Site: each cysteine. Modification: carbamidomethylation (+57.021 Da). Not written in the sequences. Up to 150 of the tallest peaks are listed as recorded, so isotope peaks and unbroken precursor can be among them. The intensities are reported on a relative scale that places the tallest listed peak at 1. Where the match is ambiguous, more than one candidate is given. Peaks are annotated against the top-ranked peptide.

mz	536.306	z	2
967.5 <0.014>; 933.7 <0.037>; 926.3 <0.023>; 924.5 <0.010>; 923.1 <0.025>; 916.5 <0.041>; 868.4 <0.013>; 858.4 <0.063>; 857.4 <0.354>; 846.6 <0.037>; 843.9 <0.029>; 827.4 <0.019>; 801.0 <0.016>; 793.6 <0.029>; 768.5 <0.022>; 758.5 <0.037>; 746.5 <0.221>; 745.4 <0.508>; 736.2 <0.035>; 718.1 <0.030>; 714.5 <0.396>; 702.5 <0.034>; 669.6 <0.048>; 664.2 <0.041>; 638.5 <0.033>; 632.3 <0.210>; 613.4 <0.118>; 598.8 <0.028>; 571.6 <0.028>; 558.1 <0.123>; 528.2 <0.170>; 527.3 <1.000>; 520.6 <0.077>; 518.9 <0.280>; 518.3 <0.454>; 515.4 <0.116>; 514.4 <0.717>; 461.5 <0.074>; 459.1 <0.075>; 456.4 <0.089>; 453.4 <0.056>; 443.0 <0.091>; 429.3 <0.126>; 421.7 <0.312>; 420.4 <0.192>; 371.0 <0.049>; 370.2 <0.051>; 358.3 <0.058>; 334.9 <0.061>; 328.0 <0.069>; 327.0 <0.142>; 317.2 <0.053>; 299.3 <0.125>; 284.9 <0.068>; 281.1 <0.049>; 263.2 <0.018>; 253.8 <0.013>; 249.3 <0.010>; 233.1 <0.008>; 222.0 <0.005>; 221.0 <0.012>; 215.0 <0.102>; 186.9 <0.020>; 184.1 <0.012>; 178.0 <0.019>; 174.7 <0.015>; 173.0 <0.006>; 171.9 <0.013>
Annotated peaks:
ion	m/z
b2	215.0
y7-H2O^2	420.4
y7^2	429.3
b4	459.1
y4	514.4
y4 iso1	515.4
precursor-H2O^2	527.3
b5	558.1
y5	613.4
y6	714.5
b7	768.5
y7	857.4
y7 iso1	858.4
Sequence: TLE(me)TVPLER
Estimated probability: 0.90
Calculated monoisotopic mass: 1070.5972 Da | Measured neutral mass: 1070.597 Da | Stretches of unproven order: T1-L2, P6-L7, E8-R9

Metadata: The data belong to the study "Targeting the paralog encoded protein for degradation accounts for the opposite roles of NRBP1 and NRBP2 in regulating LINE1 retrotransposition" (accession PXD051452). Species of origin: Homo sapiens. Recorded for this sample: strain: MCF-7; material: cells; extract: immunoprecipitate, in-gel trypsin digest. The protein sample was treated with trypsin for digestion. Fragment m/z values are accurate only to about 0.5.